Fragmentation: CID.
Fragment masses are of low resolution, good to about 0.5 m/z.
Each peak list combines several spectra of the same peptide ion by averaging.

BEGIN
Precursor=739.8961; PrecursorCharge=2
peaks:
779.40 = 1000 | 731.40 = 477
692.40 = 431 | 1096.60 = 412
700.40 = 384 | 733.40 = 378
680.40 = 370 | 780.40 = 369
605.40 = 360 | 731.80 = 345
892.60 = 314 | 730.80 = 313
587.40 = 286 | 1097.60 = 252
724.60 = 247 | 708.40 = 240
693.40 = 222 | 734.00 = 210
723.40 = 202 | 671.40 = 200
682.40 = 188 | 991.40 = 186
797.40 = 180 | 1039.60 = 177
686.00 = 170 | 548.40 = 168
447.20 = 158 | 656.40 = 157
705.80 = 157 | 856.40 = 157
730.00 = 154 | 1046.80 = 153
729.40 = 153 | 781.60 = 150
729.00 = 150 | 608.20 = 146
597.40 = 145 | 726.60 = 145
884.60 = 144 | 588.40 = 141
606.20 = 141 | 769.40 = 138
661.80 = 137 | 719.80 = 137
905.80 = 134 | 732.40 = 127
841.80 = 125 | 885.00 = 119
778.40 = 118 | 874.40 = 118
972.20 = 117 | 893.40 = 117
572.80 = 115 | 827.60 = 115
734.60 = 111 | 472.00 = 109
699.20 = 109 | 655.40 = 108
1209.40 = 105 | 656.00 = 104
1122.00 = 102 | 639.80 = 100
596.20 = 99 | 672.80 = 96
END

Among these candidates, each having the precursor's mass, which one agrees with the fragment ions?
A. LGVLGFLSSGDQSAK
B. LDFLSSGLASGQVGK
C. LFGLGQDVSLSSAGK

The answer is A. Matched b and y fragment ions: 13 for A, 1 for B and 2 for C.

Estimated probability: 99%
Fragment matches:
779.40: y8
692.40: y7
1096.60: y11
700.40: b7
780.40: y8 isotope
605.40: y6
731.80: precursor-NH3++
892.60: y9
730.80: precursor-H2O++
587.40: b6
1097.60: y11 isotope
693.40: y7 isotope
682.40: b7-H2O
1039.60: y10
548.40: y5
588.40: b6 isotope
893.40: y9 isotope